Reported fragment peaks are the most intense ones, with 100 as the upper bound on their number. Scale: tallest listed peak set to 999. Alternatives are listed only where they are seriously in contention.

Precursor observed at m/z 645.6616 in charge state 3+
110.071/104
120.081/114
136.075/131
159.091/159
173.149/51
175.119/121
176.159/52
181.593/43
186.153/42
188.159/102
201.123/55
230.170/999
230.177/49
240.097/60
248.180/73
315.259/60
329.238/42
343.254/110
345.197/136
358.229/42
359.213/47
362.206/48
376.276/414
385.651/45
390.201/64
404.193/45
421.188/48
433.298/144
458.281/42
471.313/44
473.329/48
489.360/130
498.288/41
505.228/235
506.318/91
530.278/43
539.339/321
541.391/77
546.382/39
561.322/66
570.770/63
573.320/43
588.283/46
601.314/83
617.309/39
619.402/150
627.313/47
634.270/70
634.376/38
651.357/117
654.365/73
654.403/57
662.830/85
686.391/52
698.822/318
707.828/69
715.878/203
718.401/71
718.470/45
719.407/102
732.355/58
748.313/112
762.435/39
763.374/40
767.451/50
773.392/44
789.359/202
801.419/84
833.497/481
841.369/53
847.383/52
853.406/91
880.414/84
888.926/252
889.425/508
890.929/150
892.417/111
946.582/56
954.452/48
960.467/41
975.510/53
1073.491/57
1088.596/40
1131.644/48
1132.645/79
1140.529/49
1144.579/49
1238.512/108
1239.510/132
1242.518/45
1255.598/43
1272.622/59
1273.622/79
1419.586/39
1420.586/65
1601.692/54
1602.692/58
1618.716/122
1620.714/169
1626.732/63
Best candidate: unassigned
Neutral mass: 1933.963 Da

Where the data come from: Sample: Sus scrofa domesticus. Recorded for this sample: material: lung tissue; tmt mix: control and hydrogen sulfide inhalation lung samples; fraction: fraction 4. Proteolytic enzyme: trypsin. Instrument: Orbitrap Fusion Lumos; fragmentation: HCD.